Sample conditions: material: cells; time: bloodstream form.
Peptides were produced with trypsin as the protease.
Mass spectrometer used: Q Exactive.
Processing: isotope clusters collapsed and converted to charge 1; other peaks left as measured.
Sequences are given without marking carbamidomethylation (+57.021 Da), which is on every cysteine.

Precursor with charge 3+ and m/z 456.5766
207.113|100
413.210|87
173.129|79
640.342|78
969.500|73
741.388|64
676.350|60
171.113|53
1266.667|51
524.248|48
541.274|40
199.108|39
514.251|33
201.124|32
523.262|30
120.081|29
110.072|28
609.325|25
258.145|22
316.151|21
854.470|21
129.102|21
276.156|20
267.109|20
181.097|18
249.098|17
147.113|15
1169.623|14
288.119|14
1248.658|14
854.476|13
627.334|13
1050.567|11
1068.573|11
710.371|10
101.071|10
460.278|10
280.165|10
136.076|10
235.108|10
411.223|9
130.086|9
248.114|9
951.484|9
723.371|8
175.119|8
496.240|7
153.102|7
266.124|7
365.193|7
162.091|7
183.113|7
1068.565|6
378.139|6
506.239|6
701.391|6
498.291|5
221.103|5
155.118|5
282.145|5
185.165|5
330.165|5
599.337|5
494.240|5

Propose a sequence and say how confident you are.
TPTVDLTVQHEK - 99%

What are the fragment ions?
y1 at 147.11, y2 at 276.16, y3 at 413.21, y3^2+ at 207.11, y4 at 541.27, y5 at 640.34, y6 at 741.39, y7 at 854.48, y8 at 969.50, y9 at 1068.57, y10 at 1169.62, y11 at 1266.67, b2 at 199.11, b5 at 514.25, b6 at 627.33, y1-H2O at 129.10, y1-NH3 at 130.09, y2-H2O at 258.15, y4-H2O at 523.26, y4-NH3 at 524.25, y6-H2O at 723.37, y8-H2O at 951.48, y9-H2O at 1050.57, y11-H2O at 1248.66, b2-H2O at 181.10, b3-H2O at 282.15, b5-H2O at 496.24, b6-H2O at 609.33, b7-H2O at 710.37, a2 at 171.11, a6 at 599.34, TV-CO internal at 173.13, TV-H2O internal at 183.11, TV internal at 201.12, HE-H2O internal at 249.10, QH internal at 266.12, HE internal at 267.11, TVD internal at 316.15, DLT internal at 330.17, VQH internal at 365.19, imm(Q) at 101.07, imm(H) at 110.07

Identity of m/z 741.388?
The ion at m/z 741.388 is y6, corresponding to the last 6 residues (TVQHEK), charge 1+.